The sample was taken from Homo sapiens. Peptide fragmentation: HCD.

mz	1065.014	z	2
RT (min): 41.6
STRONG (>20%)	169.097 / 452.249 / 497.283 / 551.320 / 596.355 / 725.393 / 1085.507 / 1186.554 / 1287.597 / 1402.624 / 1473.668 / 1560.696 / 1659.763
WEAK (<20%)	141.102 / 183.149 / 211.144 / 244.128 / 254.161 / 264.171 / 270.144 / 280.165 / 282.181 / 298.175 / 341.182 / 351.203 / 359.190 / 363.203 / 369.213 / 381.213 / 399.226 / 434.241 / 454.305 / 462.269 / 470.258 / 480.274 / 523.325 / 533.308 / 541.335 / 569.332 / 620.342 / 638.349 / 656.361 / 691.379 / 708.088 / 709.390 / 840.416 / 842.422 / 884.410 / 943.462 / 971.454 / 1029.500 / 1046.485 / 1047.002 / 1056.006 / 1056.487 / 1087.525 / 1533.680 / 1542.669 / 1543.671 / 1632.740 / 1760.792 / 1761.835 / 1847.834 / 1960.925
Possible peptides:
- APLSTVSAN(+0.98)TTNMDEVPRPQ 99%
Formula: C88H145N25O34S
Order not shown by the fragments: P17-R18, P19-Q20
Interpreted peaks: {"a2": 141.102, "b2": 169.097, "int PL-28": 183.149, "int PL": 211.144, "y2": 244.128, "int PR": 254.161, "b3-18": 264.171, "int PLS-18": 280.165, "b3": 282.181, "int PLS": 298.175, "b4-18": 351.203, "int TVSA": 359.190, "b4": 369.213, "int PLST": 399.226, "b5-18": 452.249, "b5": 470.258, "y4": 497.283, "a6": 541.335, "b6-18": 551.320, "b6": 569.332, "y5": 596.355, "b7-18": 638.349, "b7": 656.361, "b8-18": 709.390, "y6": 725.393, "y7": 840.416, "b9": 842.422, "b10": 943.462, "y8": 971.454, "y19^2": 1029.500, "parent-18^2": 1056.006, "parent-17^2": 1056.487, "y9": 1085.507, "y10": 1186.554, "y11": 1287.597, "y12": 1402.624, "y13": 1473.668, "b15": 1533.680, "y14-18": 1542.669, "y14-17": 1543.671, "y14": 1560.696, "b16": 1632.740, "y15": 1659.763, "y16": 1760.792, "y17": 1847.834, "y18": 1960.925}